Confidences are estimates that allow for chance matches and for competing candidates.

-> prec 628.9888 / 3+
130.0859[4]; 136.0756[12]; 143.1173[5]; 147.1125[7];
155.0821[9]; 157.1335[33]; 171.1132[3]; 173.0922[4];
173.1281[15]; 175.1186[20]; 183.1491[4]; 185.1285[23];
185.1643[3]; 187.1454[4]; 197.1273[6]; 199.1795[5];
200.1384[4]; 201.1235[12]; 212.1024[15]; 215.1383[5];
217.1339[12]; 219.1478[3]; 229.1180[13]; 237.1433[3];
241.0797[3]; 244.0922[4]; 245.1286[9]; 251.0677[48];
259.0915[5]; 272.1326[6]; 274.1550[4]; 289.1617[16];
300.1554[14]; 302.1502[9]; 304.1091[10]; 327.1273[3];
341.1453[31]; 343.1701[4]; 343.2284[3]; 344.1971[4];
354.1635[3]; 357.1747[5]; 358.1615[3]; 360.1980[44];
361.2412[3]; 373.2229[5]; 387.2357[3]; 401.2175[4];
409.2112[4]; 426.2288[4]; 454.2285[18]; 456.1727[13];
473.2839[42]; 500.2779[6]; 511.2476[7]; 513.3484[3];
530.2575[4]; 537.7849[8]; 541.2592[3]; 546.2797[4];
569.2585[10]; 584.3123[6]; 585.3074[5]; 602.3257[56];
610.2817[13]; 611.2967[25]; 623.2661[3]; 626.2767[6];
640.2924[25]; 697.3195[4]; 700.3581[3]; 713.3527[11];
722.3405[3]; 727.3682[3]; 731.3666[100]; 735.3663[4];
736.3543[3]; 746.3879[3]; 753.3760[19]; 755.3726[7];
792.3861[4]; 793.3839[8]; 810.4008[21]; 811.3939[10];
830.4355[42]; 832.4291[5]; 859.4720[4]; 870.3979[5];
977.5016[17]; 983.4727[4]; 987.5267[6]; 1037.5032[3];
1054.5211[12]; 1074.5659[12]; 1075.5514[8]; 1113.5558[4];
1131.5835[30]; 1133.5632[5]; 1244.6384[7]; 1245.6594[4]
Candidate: ALDPNEIGPFVEELANR at M+1 0.90
Chemical formula: C83H130N22O28
Matched intensity: 70%
Order taken from the database: A1-L2, P4-N5
Peak labels:
ion	m/z
y6	731.3666
y5	602.3257
y3	360.1980
y7	830.4355
y4	473.2839
a2	157.1335
internal PNE	341.1453
y10	1131.5835
b6	640.2924
b2	185.1285
b8	810.4008
y1	175.1186
b7	753.3760
internal PNEI	454.2285
y8	977.5016
y2	289.1617
internal PN	212.1024
b3	300.1554
internal DPNE	456.1727
internal LD	229.1180
internal LD-CO	201.1235
b10	1054.5211
internal PF-CO	217.1339
y9	1074.5659
y6-H2O	713.3527
internal GPF	302.1502
internal PF	245.1286
internal GP	155.0821
y9 2+	537.7849
b8-H2O isotope	793.3839
b5	511.2476
y2-NH3	272.1326
y5-H2O	584.3123
internal NEI	357.1747
internal IG-CO	143.1173
internal EE	259.0915
internal NE	244.0922
internal GPFV	401.2175
y3-NH3	343.1701
internal PFV	344.1971
b7-H2O	735.3663
b8-H2O	792.3861
internal IG	171.1132
b6-NH3	623.2661
internal VEE	358.1615
b10-NH3	1037.5032
y4 2+	237.1433
internal DPN	327.1273
b7-NH3	736.3543
internal EE-H2O	241.0797

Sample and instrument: The sample was obtained from Pocillopora acuta. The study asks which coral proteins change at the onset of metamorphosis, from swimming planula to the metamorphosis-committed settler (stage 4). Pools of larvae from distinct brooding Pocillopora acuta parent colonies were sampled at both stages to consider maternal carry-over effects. Conditions of this sample: material: whole larvae (pool of 10); time: planula larva. Proteins were subjected to digestion with trypsin. MS/MS on Q Exactive HF, fragmentation by HCD.